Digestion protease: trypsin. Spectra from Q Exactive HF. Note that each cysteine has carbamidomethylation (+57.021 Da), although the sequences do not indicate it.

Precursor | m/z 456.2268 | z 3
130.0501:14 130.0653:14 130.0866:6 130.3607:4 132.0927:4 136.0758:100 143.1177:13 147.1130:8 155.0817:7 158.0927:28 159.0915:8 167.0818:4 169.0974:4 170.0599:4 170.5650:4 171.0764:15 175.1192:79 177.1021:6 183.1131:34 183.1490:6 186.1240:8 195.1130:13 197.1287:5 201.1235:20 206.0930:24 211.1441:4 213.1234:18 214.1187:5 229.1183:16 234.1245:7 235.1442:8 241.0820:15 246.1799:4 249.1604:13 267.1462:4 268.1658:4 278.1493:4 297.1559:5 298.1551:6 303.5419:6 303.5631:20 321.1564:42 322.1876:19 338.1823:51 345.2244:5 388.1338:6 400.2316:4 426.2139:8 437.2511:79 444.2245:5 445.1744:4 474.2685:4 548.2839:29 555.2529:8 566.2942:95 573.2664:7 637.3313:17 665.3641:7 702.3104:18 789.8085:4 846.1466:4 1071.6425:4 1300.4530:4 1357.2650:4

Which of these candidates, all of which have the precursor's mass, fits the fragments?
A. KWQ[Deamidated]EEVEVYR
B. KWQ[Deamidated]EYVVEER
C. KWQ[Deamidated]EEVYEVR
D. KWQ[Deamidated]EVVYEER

Option A. Matched b and y ion counts: 9 for A, 4 for B, 7 for C and 4 for D.

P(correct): 85%
Assigned peaks:
175.12	y1
338.18	y2
437.25	y3
566.29	y4
665.36	y5
158.09	b2^2+
444.22	b3
573.27	b4
702.31	b5
321.16	y2-NH3
548.28	y4-H2O
298.16	b2-NH3
426.21	b3-H2O
555.25	b4-H2O
201.12	internal EV-CO
229.12	internal EV
388.13	internal Q[Deamidated]EE
445.17	internal WQ[Deamidated]E
136.08	immonium Y
159.09	immonium W